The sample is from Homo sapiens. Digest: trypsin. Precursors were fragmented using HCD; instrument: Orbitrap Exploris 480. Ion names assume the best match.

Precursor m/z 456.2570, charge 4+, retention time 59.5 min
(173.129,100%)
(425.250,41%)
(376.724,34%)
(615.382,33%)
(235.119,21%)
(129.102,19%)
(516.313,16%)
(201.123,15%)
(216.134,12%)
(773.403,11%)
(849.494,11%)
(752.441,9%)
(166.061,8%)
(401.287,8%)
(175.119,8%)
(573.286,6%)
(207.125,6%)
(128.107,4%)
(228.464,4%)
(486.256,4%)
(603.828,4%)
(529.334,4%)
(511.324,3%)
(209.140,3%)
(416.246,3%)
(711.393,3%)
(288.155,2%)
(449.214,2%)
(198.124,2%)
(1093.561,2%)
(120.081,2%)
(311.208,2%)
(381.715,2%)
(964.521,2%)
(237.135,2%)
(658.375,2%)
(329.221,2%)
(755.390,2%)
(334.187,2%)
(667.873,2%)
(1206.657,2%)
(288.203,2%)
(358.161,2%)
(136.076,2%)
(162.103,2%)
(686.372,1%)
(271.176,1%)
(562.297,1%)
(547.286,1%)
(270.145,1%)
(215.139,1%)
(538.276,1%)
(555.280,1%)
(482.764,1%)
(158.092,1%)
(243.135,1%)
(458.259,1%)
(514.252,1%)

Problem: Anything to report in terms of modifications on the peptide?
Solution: No, there is none to report.

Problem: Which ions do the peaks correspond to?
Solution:
  175.119 y1
  288.203 y2
  401.287 y3
  516.313 y4
  615.382 y5
  752.441 y6
  376.724 y6^2+
  849.494 y7
  425.250 y7^2+
  964.521 y8
  482.764 y8^2+
  1093.561 y9
  547.286 y9^2+
  1206.657 y10
  603.828 y10^2+
  667.873 y11^2+
  711.393 y12^2+
  201.123 b2
  288.155 b3
  158.092 y1-NH3
  271.176 y2-NH3
  416.246 y7-H2O^2+
  538.276 y9-H2O^2+
  270.145 b3-H2O
  173.129 a2
  198.124 internal SK-H2O
  207.125 internal PH-CO
  209.140 internal HV-CO
  215.139 internal LE-CO
  216.134 internal SK
  235.119 internal PH
  237.135 internal HV
  243.135 internal LE
  311.208 internal LSK-H2O
  329.221 internal LSK
  334.187 internal PHV
  358.161 internal LED
  449.214 internal DPHV
  458.259 internal SKLE
  486.256 internal KLED
  562.297 internal PHVDI

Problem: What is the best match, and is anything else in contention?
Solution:
1. SLSLSKLEDPHVDIIR | 0.99

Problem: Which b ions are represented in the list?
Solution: b2 and b3.

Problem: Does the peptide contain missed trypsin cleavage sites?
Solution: The sequence shows 1: after K6.

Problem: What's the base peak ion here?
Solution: The peak at m/z 173.129 belongs to a2, i.e. the first 2 residues (SL), charge 1+, minus CO.